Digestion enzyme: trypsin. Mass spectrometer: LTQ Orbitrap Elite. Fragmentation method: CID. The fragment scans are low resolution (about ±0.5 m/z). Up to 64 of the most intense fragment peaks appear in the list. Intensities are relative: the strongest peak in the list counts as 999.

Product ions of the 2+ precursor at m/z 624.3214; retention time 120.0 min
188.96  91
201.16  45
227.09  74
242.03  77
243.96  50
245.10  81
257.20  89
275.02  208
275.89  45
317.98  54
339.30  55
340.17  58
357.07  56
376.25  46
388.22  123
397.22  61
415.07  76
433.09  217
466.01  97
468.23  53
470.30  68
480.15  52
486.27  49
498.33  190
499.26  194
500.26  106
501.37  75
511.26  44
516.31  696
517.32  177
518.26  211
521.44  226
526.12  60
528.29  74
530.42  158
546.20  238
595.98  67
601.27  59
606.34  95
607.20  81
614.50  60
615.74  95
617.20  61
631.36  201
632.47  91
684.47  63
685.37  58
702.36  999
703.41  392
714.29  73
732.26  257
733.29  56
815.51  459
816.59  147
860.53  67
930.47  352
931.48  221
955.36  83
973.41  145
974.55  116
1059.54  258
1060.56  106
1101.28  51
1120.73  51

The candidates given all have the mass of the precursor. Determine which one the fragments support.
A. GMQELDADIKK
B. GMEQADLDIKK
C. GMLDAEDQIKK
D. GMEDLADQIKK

D, peptide GMEDLADQIKK. Matched b and y ion counts: 11 for A, 14 for B, 13 for C and 20 for D.

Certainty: confident, 99%
Annotation: y6 (702.36) | y4 (516.31) | y7 (815.51) | y6 isotope (703.41) | y8 (930.47) | y9 (1059.54) | b7 (732.26) | b5 (546.20) | y9-18(2+) (521.44) | y8 isotope (931.48) | b4 (433.09) | y5 (631.36) | y4-17 (499.26) | y4-18 (498.33) | y4 isotope (517.32) | y9(2+) (530.42) | y7 isotope (816.59) | b9 (973.41) | y3 (388.22) | y9 isotope (1060.56) | y8(2+) (466.01) | y5 isotope (632.47) | b2 (188.96) | y2-18 (257.20) | b9-18 (955.36) | b4-18 (415.07) | b5-18 (528.29) | b7-18 (714.29) | y10(2+) (595.98) | y6-18 (684.47) | b6 (617.20) | b7 isotope (733.29) | b3 (317.98)